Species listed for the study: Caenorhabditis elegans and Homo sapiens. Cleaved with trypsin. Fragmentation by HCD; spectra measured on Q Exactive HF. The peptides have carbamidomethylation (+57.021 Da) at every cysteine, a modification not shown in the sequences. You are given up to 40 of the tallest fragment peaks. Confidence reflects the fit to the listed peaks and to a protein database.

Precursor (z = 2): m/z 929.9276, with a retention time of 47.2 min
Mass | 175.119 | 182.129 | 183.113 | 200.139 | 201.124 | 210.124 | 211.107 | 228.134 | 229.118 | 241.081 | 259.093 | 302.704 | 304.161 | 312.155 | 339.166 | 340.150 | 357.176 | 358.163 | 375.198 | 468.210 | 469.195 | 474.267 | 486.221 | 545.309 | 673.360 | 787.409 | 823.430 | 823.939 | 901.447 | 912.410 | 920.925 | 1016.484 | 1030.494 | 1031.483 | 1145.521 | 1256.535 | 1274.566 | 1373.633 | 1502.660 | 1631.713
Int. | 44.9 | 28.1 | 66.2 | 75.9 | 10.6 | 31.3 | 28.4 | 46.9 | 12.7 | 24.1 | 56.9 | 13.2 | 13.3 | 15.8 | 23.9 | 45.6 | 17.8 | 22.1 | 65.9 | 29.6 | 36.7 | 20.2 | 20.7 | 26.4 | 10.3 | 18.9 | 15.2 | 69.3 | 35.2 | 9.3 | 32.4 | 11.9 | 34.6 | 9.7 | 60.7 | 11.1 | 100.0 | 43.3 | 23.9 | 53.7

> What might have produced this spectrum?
{"QVEEVEDENNQAVAER": "secure, 99%"}

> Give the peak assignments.
- y1, 175.119
- a2, 200.139
- VE-CO internal, 201.124
- b2-H2O, 210.124
- b2-NH3, 211.107
- b2, 228.134
- VE internal, 229.118
- EE-H2O internal, 241.081
- EE internal, 259.093
- y2, 304.161
- b3-H2O, 339.166
- b3-NH3, 340.150
- b3, 357.176
- VEE internal, 358.163
- y3, 375.198
- b4-H2O, 468.210
- b4-NH3, 469.195
- y4, 474.267
- b4, 486.221
- y5, 545.309
- y6, 673.360
- y7, 787.409
- y8, 901.447
- precursor-H2O^2, 920.925
- y9, 1030.494
- y10, 1145.521
- y11-H2O, 1256.535
- y11, 1274.566
- y12, 1373.633
- y13, 1502.660
- y14, 1631.713

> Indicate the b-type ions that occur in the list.
b2, b3 and b4.

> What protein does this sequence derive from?
SWI/SNF chromatin remodeling complex core catalytic subunit swsn-4 (swsn-4, G5EF53, Caenorhabditis elegans), residues 1133 to 1148.

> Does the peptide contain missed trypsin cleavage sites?
No site was missed.

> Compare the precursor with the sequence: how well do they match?
The mass error is +3.5 ppm, as the calculated m/z is 929.9243.